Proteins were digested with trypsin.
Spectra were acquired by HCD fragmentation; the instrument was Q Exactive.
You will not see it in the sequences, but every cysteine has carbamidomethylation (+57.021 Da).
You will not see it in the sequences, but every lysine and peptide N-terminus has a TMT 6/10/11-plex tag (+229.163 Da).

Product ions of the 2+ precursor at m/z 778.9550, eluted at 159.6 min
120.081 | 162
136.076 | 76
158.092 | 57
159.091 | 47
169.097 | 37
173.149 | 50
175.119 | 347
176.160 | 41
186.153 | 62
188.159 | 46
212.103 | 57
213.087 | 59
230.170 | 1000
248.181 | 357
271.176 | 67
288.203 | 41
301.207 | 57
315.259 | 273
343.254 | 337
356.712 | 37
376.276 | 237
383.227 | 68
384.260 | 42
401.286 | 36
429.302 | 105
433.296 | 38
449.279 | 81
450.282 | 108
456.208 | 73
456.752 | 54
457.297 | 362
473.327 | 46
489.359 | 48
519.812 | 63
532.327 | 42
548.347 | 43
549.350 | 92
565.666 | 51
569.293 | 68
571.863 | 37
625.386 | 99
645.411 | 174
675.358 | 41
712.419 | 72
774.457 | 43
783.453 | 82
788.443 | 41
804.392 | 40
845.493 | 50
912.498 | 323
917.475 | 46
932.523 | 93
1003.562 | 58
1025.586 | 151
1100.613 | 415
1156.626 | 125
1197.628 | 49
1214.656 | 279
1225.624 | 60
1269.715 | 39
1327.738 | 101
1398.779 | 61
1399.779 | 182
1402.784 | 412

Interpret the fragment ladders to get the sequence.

Precursor m/z 778.9550, charge 2+, neutral mass 1555.895 Da.

y ions read from the C-terminal end; the starting point is water plus a proton (19.018):
y1 175.119: +156.101 = R
y2 288.203: +113.084 = L/I
y3 401.286: +113.083 = L/I
y4 532.327: +131.041 = M
y5 645.411: +113.084 = L/I
y6 774.457: +129.046 = E
y7 845.493: +71.036 = A
y8 932.523: +87.030 = S
y9 1003.562: +71.039 = A
y10 1100.613: +97.051 = P
y11 1214.656: +114.043 = N
From the last y ion to the intact peptide (MH+): 342.25 = L/I with the terminal +229.16

With a proton (1.007) as the starting point, the b ladder from the N-terminus reads:
b1 343.254: +342.247 = L/I with the terminal +229.16
b2 457.297: +114.043 = N
b4 625.386: +168.089 = possibly A + P (order not shown)
b5 712.419: +87.033 = S
b6 783.453: +71.034 = A
b7 912.498: +129.045 = E
b8 1025.586: +113.088 = L/I
b9 1156.626: +131.040 = M
b10 1269.715: +113.089 = L/I
Between the last b ion and the whole peptide (MH+ - H2O): 269.18 = possibly L/I + R (order not shown)

Matched peptide: LNPASAEIMLLR. Calculated mass: 1555.896 Da. The ladders do not distinguish L from I.

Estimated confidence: confident
Identified fragments:
mz,ion
175.119,y1
288.203,y2
401.286,y3
532.327,y4
645.411,y5
774.457,y6
845.493,y7
932.523,y8
1003.562,y9
1100.613,y10
1214.656,y11
343.254,b1
457.297,b2
625.386,b4
712.419,b5
783.453,b6
912.498,b7
1025.586,b8
1156.626,b9
1269.715,b10
158.092,y1-NH3
271.176,y2-NH3
384.260,y3-NH3
1197.628,y11-NH3
315.259,a1
429.302,a2
169.097,int. PA
212.103,int. NP
456.208,int. PASAE
569.293,int. PASAEI
230.170,cleaved tag